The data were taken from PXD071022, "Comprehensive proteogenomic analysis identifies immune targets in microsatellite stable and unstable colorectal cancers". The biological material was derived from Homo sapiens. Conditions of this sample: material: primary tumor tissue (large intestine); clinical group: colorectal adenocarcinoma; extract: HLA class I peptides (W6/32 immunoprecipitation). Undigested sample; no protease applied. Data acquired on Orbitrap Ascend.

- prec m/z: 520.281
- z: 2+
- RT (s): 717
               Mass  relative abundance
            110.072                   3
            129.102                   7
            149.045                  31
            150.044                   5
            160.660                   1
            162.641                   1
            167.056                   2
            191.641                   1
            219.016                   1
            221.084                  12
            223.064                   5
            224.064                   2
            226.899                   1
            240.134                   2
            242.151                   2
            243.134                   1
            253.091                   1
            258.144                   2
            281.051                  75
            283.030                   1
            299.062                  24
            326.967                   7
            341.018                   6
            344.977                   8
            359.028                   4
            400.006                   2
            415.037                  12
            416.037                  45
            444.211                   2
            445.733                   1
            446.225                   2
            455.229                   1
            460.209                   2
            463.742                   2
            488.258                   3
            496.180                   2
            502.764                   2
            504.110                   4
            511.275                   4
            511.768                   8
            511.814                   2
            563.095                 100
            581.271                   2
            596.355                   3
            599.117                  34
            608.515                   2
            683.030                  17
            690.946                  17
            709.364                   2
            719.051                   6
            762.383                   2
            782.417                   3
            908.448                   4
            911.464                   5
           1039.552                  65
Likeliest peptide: KEADHKAQL (90%)
Calculated monoisotopic mass: 1038.5458 Da | Intensity explained: 20% | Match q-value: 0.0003 | Species: Homo sapiens | Observed mass: 1038.547 Da
Fragment ions: imm H 110.072, b2-H2O 240.134, y2-H2O 242.151, y2-NH3 243.134, b2 258.144, b4 444.211, b8-H2O^2 445.733, b8-NH3^2 446.225, p-H2O^2 511.275, p-NH3^2 511.768, b5 581.271, y5 596.355, b6 709.364, b7-H2O 762.383, y7 782.417, b8 908.448, y8 911.464, p 1039.552